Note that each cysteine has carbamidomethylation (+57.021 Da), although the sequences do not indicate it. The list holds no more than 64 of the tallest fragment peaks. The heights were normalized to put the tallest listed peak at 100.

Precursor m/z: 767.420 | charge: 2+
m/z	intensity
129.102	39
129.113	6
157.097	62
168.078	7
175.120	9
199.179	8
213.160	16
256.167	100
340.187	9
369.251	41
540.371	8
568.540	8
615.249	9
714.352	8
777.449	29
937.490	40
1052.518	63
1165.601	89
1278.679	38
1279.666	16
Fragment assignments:
y6	777.449
y7 +C	937.490
y8 +D	1052.518
y9 +L	1165.601
y10 +L	1278.679
b1 +[Carbamyl]-I	157.097
b2 +V	256.167
b3 +L	369.251
a1	129.102
internal VL	213.160
internal PLE	340.187
Best candidate: [Carbamyl]-IVLLDCPLEYKK
Estimated confidence: high
Close rivals: none
Modified residues: carbamylation on the N-terminus
Theoretical neutral mass: 1532.8273 Da
Matched intensity: 87%
Cleavages seen: 6 of 11
Protein match: T-complex protein 1 subunit gamma (LOC113503333, A0A7E5WJN2)
Species: Trichoplusia ni
Precursor neutral mass: 1532.825 Da

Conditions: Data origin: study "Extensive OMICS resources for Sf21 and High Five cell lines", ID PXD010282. The study covers Spodoptera frugiperda and Trichoplusia ni. Experimental condition: strain: High Five; material: cells; extract: tryptic peptides, high pH reversed-phase prefractionated; method: MaxQuant Andromeda peak list, HCD FTMS. Digested with trypsin. Charge deconvolution was applied to those fragments whose charge was readable.